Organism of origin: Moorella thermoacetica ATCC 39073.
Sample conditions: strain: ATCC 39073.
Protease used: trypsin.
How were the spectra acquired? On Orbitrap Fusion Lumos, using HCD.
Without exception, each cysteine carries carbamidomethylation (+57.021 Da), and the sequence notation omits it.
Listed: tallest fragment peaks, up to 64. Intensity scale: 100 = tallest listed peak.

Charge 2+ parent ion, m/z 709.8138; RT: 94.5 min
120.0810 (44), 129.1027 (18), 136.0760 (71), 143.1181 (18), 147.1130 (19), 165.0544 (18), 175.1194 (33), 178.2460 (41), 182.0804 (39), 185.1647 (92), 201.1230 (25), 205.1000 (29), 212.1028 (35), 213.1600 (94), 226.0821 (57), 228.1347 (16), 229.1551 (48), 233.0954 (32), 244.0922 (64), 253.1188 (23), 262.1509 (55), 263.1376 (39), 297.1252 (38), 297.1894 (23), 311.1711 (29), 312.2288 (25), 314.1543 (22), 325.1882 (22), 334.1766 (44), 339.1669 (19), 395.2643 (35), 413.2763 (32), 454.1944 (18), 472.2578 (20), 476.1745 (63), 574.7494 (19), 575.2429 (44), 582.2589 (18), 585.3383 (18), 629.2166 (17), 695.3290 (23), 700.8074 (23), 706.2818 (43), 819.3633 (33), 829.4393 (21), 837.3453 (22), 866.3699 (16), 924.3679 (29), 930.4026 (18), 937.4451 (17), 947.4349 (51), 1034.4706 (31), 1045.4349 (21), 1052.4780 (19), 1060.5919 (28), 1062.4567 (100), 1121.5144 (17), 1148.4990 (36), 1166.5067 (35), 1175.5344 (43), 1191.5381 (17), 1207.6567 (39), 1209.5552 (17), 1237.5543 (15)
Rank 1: no peptide assigned